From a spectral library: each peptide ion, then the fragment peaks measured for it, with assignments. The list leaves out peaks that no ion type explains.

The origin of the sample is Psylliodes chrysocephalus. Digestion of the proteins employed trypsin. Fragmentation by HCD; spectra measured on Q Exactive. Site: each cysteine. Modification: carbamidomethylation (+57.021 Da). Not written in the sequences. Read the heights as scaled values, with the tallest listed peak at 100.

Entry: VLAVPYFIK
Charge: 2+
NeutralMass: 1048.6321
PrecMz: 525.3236
Mz: [84.081, 86.097, 120.081, 129.102, 130.086, 136.076, 147.113, 169.134, 185.129, 185.165, 197.129, 213.160, 233.129, 260.197, 261.124, 277.155, 284.197, 334.191, 407.265, 408.192, 521.275, 667.380, 837.487]
rel: [8.9, 82.9, 95.8, 23.3, 6.6, 15.1, 9.6, 4.2, 8.8, 100.0, 4.6, 56.7, 5.6, 6.8, 13.5, 4.7, 31.9, 4.5, 13.2, 25.0, 8.5, 58.7, 35.7]
assignment: ["imm(K-NH3)", "imm(L/I)", "imm(F)", "y1-H2O+", "y1-NH3+", "imm(Y)", "y1+", "int VP-CO", "int LA", "a2+", "int VP", "b2+", "int PY-CO", "y2+", "int PY", "y4-NH3++", "b3+", "y5++", "y3+", "int PYF", "int PYFI", "y5+", "y7+"]
Probability correct: 99%